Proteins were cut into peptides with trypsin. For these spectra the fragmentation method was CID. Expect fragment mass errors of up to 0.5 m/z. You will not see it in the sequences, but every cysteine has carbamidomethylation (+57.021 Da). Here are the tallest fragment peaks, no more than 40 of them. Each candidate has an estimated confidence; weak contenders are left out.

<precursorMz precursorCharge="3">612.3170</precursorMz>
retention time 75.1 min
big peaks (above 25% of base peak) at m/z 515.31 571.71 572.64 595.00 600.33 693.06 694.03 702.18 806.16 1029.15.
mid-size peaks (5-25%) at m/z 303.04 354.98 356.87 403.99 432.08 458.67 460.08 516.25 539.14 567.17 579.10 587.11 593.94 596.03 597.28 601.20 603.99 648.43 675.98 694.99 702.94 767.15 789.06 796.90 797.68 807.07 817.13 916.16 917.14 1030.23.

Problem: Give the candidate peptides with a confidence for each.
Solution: IEGPAAYDVLINFEQR (99%)

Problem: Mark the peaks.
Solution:
* 571.71 = b11 2+
* 693.06 = y5
* 515.31 = b10 2+
* 806.16 = y6
* 702.18 = b7 or b13 2+
* 1029.15 = b10
* 916.16 = b9
* 458.67 = b9 2+
* 796.90 = y14 2+
* 579.10 = y4
* 432.08 = y3
* 767.15 = b14 2+
* 807.07 = y6 iso1
* 303.04 = y2
* 817.13 = b8
* 460.08 = y7 2+
* 539.14 = b6
* 567.17 = y9 2+

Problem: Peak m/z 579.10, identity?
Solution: The ion observed at m/z 579.10 is y4. It represents the last 4 residues (FEQR), charge 1+.